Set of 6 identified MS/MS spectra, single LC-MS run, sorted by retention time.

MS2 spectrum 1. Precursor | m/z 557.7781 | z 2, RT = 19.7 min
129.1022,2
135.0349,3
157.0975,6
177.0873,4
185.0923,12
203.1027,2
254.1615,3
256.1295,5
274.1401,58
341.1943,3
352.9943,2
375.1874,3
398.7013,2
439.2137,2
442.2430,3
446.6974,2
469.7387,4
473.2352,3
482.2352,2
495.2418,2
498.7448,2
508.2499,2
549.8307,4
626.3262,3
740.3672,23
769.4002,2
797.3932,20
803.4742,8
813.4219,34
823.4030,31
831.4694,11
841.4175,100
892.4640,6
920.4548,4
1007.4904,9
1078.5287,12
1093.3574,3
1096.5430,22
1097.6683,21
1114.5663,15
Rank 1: SPRTPSNTPSA (near certain)
Matched intensity: 67% | Bonds covered: 7 of 10 | Observed mass: 1113.542 Da
Fragment matches:
177.09	y2
274.14	y3
375.19	y4
185.09	b2
341.19	b3
442.24	b4
626.33	b6
740.37	b7
841.42	b8
469.74	b9^2
256.13	y3-H2O
823.40	b8-H2O
920.45	b9-H2O
1007.49	b10-H2O
157.10	a2
813.42	a8
254.16	PR internal

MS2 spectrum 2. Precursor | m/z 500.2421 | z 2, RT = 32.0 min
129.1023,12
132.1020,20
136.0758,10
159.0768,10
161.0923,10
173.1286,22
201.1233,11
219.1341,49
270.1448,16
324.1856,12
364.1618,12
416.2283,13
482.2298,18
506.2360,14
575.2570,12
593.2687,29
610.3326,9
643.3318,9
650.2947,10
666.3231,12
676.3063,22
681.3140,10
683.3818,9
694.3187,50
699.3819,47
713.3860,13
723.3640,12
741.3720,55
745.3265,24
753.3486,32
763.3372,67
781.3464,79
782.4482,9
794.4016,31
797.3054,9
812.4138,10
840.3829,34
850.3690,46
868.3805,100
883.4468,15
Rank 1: REYGSTSSI (very likely)
Matched intensity: 60% | Bonds covered: 5 of 8 | Observed mass: 998.470 Da
Fragment matches:
132.10	y1
219.13	y2
506.24	b4
593.27	b5
694.32	b6
781.35	b7
868.38	b8
201.12	y2-H2O
575.26	b5-H2O
676.31	b6-H2O
763.34	b7-H2O
850.37	b8-H2O
666.32	a6
753.35	a7
840.38	a8
136.08	imm(Y)

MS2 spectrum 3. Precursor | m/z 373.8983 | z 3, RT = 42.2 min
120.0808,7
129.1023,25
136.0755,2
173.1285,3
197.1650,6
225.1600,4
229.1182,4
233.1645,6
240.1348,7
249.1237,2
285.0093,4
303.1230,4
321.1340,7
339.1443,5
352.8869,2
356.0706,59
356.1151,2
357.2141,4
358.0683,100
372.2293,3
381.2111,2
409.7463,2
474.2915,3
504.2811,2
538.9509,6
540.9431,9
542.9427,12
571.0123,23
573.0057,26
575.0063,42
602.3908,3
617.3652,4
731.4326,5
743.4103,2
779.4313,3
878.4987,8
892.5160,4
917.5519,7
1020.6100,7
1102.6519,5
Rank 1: KLFEKVKEV (very likely)
Matched intensity: 10% | Bonds covered: 4 of 8 | Observed mass: 1118.673 Da
Fragment matches:
474.29	y4
602.39	y5
731.43	y6
878.50	y7
229.12	y2-H2O
357.21	y3-H2O
225.16	b2-NH3
372.23	b3-NH3
120.08	imm(F)

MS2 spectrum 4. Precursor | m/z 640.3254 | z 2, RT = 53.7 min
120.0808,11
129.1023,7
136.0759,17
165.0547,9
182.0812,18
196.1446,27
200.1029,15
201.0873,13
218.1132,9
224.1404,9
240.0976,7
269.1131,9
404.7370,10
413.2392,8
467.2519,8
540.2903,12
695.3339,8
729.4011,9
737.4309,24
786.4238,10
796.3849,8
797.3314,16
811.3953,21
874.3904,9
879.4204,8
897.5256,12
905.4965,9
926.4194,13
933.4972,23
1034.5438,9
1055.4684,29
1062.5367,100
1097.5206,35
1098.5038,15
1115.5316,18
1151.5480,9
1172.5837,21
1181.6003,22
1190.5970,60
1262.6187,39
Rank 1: KPREAFGFEQA (very likely)
Matched intensity: 43% | Bonds covered: 6 of 10 | Observed mass: 1278.636 Da
Fragment matches:
218.11	y2
1151.55	y10
729.40	b6
786.42	b7
933.50	b8
467.25	b8^2
1062.54	b9
1190.60	b10
200.10	y2-H2O
201.09	y2-NH3
1172.58	b10-H2O
905.50	a8
1034.54	a9
120.08	imm(F)

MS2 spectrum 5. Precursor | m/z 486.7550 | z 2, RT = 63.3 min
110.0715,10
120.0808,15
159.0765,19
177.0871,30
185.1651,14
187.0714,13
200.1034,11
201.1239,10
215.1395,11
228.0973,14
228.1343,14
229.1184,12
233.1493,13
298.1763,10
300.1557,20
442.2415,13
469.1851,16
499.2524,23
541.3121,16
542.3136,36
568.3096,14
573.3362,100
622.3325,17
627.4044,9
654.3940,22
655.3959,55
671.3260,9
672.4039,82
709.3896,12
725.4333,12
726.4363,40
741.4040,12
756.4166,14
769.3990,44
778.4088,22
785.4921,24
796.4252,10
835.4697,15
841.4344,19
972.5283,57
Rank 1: SPLNSPLSSA (very likely)
Matched intensity: 14% | Bonds covered: 4 of 9 | Observed mass: 971.495 Da
Fragment matches:
177.09	y2
298.18	b3
499.25	b5
709.39	b7
796.43	b8
159.08	y2-H2O
778.41	b8-H2O

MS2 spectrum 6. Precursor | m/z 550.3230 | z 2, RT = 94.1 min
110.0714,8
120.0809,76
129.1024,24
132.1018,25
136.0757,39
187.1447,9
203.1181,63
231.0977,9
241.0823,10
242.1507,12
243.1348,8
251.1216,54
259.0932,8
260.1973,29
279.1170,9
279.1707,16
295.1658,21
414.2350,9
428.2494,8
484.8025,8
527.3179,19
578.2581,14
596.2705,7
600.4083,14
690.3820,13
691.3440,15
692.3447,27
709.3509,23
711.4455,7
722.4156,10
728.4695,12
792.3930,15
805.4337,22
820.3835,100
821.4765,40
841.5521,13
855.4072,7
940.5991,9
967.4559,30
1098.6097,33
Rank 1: EEIQNLIKI (near certain)
Matched intensity: 18% | Bonds covered: 5 of 8 | Observed mass: 1098.631 Da
Fragment matches:
132.10	y1
260.20	y2
600.41	y5
728.47	y6
841.55	y7
259.09	b2
711.45	y6-NH3
241.08	b2-H2O
596.27	b5-H2O
709.35	b6-H2O
231.10	a2

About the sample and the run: Source species: Homo sapiens. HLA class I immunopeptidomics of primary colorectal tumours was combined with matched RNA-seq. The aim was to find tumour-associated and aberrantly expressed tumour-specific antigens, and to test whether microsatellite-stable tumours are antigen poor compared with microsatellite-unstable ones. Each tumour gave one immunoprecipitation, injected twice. No digest: the peptides were measured without adding a protease. The instrument was Orbitrap Ascend.